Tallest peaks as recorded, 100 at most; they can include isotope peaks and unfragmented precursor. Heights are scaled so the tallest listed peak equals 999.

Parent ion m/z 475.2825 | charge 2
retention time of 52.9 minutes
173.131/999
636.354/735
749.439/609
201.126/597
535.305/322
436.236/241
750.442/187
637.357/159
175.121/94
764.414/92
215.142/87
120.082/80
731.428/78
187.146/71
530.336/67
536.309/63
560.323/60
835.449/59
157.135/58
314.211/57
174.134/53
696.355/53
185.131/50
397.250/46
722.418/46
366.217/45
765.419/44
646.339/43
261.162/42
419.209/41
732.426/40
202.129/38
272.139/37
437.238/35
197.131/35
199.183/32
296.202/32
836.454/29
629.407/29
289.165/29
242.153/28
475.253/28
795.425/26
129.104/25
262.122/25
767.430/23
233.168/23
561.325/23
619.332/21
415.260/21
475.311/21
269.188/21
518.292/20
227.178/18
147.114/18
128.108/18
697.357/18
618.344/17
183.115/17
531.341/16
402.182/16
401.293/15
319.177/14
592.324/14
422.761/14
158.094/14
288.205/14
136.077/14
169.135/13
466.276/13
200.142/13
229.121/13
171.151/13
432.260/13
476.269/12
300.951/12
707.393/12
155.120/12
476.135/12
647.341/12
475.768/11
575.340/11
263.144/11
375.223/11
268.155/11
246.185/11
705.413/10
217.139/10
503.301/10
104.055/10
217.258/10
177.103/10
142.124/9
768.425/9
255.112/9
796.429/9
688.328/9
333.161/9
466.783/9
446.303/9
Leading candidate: SLLTVFNR (99%)
PTMs: none
Formula: C43H72N12O12
Explained intensity: 79%
Neutral mass: 948.550 Da
Residues whose order the peaks leave open: S1-L2
Fragment ions:
- Imm-F, 120.082
- y(1)-17, 158.094
- a(2), 173.131
- a(2) isotope, 174.134
- y(1), 175.121
- b(2)-18, 183.115
- internal LT-28, 187.146
- internal LT-18, 197.131
- internal LL-28, 199.183
- b(2), 201.126
- b(2) isotope, 202.129
- internal LT, 215.142
- internal LL, 227.178
- internal FN, 262.122
- y(4)^2, 268.155
- y(2)-17, 272.139
- y(2), 289.165
- b(3)-18, 296.202
- b(3), 314.211
- y(6)-18^2, 366.217
- y(6)^2, 375.223
- b(4)-18, 397.250
- b(4), 415.260
- y(3)-17, 419.209
- y(7)-18^2, 422.761
- y(3), 436.236
- y(3) isotope, 437.238
- prec-18^2, 466.276
- prec-18^2 isotope, 466.783
- y(4), 535.305
- y(4) isotope, 536.309
- y(5)-18, 618.344
- y(5)-17, 619.332
- y(5), 636.354
- y(5) isotope, 637.357
- y(6)-18, 731.428
- y(6)-18 isotope, 732.426
- y(6), 749.439
- y(6) isotope, 750.442

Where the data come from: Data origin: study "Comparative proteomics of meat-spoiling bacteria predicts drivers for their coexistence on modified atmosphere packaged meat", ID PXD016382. Conditions of this sample: material: bacterial cells; medium: meat simulation medium; time: exponential growth phase. The peptides come from proteins digested with trypsin. The peptide ions were fragmented by HCD; the mass spectrometer was Q Exactive HF-X.